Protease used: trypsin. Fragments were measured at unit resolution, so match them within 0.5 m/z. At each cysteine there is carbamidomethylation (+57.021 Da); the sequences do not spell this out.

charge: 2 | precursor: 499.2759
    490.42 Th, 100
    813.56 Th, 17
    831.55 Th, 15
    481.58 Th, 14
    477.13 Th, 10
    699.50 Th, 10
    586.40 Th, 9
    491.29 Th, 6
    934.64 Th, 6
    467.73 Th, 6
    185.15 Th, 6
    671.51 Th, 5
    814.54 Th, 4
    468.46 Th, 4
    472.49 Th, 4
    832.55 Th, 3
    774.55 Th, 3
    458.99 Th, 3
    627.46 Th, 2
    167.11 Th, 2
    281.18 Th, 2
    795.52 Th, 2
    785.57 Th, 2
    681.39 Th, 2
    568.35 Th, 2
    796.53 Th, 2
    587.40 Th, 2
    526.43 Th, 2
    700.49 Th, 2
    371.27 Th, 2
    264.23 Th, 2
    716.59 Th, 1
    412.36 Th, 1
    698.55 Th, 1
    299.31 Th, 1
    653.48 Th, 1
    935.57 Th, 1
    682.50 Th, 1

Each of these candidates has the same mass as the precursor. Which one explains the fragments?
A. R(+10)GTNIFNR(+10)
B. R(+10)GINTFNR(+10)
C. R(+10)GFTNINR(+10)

Best fit: C

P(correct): 99%
Labelled peaks: 490.42 -> precursor-H2O++ | 813.56 -> b7 | 831.55 -> y7 | 699.50 -> b6 | 586.40 -> b5 | 185.15 -> y1 | 671.51 -> a6 | 472.49 -> b4 | 832.55 -> y7 isotope | 774.55 -> y6 | 627.46 -> y5 | 281.18 -> y2-H2O | 795.52 -> b7-H2O | 785.57 -> a7 | 681.39 -> b6-H2O | 568.35 -> b5-H2O | 587.40 -> b5 isotope | 700.49 -> b6 isotope | 371.27 -> b3 | 412.36 -> y3 | 299.31 -> y2